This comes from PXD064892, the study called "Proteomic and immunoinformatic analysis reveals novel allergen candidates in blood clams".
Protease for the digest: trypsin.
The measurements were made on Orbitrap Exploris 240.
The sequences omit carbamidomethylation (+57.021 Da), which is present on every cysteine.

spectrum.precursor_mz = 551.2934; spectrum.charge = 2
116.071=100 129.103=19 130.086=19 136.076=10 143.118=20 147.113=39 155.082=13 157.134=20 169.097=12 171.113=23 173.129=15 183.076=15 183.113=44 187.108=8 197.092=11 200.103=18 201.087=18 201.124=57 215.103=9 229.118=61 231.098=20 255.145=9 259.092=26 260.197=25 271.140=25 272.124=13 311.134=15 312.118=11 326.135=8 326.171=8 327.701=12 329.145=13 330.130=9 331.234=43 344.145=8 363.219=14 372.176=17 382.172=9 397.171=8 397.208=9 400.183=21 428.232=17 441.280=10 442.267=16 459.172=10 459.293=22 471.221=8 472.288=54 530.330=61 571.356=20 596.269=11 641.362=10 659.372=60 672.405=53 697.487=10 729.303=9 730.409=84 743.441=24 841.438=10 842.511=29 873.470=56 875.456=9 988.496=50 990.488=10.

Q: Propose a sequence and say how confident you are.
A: LDE(me)AEAQALK (85%) / LEEAEAQALK (5%)
More than one sequence is compatible with the scan.

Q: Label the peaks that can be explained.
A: {"y(7)": 730.409, "b(2)": 229.118, "y(5)": 530.330, "y(6)": 659.372, "a(2)": 201.124, "y(8)": 873.470, "y(9)": 988.496, "y(3)": 331.234, "y(1)": 147.113, "DE(me) internal": 259.092, "y(2)": 260.197, "AQA internal": 271.140, "y(4)": 459.293, "AEAQ internal": 400.183, "DE(me)-CO internal": 231.098, "y(1)-NH3": 130.086, "y(1)-H2O": 129.103, "AQ internal": 200.103, "AE internal": 201.087, "b(3)": 372.176, "y(8)-H2O 2+": 428.232, "y(4)-NH3": 442.267, "AE-H2O internal": 183.076, "EAQ-H2O internal": 311.134, "EAQ internal": 329.145, "AEA internal": 272.124, "DE(me)A-H2O internal": 312.118, "E(me)A-H2O internal": 197.092, "y(6)-H2O": 641.362, "y(4)-H2O": 441.280, "DE(me)AE internal": 459.172, "E(me)A internal": 215.103, "DE(me)A internal": 330.130, "E(me)AE internal": 344.145, "E(me)A-CO internal": 187.108, "E(me)AE-H2O internal": 326.135}

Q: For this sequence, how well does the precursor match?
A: The calculated m/z equals 551.2930; accordingly, the error equals +0.8 ppm.